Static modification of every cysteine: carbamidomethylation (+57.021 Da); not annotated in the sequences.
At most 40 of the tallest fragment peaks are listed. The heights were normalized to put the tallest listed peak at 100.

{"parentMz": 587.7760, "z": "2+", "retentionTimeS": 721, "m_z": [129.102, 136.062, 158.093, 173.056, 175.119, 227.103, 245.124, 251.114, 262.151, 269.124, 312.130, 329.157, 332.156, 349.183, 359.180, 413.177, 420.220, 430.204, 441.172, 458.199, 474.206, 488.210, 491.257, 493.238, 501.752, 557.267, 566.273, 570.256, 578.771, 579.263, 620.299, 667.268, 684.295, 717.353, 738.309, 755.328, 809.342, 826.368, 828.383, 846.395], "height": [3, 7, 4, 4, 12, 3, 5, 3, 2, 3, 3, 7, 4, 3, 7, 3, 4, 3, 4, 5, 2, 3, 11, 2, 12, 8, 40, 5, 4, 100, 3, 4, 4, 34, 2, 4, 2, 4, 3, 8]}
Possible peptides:
- [+43.0058]-EREPEAASSR - confident, 99%
Molecular formula: C45H75N17O20; Monoisotopic mass: 1173.5374 Da; Precursor mass error: +0.0 ppm; Matched intensity: 78%; Source protein: Ubiquitin carboxyl-terminal hydrolase 39 (USP39, Q53GS9); Protein positions: 35-44; Species: Homo sapiens; Observed mass: 1173.537 Da
Ions assigned: 158.093 y(1)-NH3 | 173.056 b(1) | 175.119 y(1) | 227.103 int EP | 245.124 y(2)-NH3 | 262.151 y(2) | 312.130 b(2)-NH3 | 329.157 b(2) | 332.156 y(3)-NH3 | 349.183 y(3) | 359.180 y(7)(2+) | 420.220 y(4) | 430.204 a(3) | 441.172 b(3)-NH3 | 458.199 b(3) | 491.257 y(5) | 493.238 y(9)-NH3(2+) | 501.752 y(9)(2+) | 578.771 precursor-H2O(2+) | 579.263 precursor-NH3(2+) | 620.299 y(6) | 667.268 b(5)-NH3 | 684.295 b(5) | 717.353 y(7) | 738.309 b(6)-NH3 | 755.328 b(6) | 809.342 b(7)-NH3 | 826.368 b(7) | 828.383 y(8)-H2O | 846.395 y(8)

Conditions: The sample analysed here came from Homo sapiens. Sample details: clinical group: histologically normal; time: adult; material: CD4+ T cells; extract: basic reversed-phase peptide fractionation; method: basic reversed-phase fractionation, LTQ Orbitrap Elite; fraction: 17. Protein cleavage by trypsin. Fragmented using HCD.